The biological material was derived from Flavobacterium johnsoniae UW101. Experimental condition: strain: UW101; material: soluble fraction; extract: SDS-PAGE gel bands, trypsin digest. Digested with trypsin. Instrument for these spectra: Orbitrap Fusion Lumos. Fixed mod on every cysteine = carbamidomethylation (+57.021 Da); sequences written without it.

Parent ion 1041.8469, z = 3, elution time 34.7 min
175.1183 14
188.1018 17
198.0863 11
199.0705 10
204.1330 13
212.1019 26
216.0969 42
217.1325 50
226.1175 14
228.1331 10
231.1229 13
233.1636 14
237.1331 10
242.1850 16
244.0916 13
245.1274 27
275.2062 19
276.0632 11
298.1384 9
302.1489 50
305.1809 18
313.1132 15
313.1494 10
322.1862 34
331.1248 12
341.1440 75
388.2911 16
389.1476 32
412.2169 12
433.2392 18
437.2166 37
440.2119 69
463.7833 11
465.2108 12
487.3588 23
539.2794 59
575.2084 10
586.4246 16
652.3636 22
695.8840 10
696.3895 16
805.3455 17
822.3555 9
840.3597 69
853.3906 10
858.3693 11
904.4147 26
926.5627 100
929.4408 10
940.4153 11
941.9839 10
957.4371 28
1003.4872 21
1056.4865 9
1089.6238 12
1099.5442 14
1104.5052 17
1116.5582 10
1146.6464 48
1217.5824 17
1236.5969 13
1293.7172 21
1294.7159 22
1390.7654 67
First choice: NTDFDKHVFLNEDGTPFGYPNEVVIKK
P(correct): 99%
Mods: none | Chemical formula: C143H211N35O44 | Calculated mass: 3122.5349 Da | Cleavages seen: 15 of 26 | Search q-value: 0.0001 | Taxon: Flavobacterium johnsoniae | Measured neutral mass: 3122.519 Da
Fragment matches: 188.1018 a2+; 198.0863 b2-H2O+; 199.0705 b2-NH3+; 212.1019 int PN; 216.0969 b2+; 217.1325 int PF-CO; 228.1331 int LN; 237.1331 int HV; 242.1850 int IK; 244.0916 int NE; 245.1274 int PF; 275.2062 y2+; 302.1489 int PFG; 313.1132 b3-H2O+; 331.1248 b3+; 341.1440 int PNE; 388.2911 y3+; 440.2119 int PNEV; 463.7833 y8++; 465.2108 int PFGY; 487.3588 y4+; 539.2794 int PNEVV; 575.2084 b5-H2O+; 586.4246 y5+; 652.3636 int PNEVVI; 695.8840 y12++; 696.3895 y12++ 13C; 840.3597 b7-H2O+; 858.3693 b7+; 926.5627 y8+; 929.4408 a8+; 940.4153 b8-NH3+; 957.4371 b8+; 1089.6238 y9+; 1104.5052 b9+; 1146.6464 y10+; 1217.5824 b10+; 1293.7172 y11+; 1294.7159 y11+ 13C; 1390.7654 y12+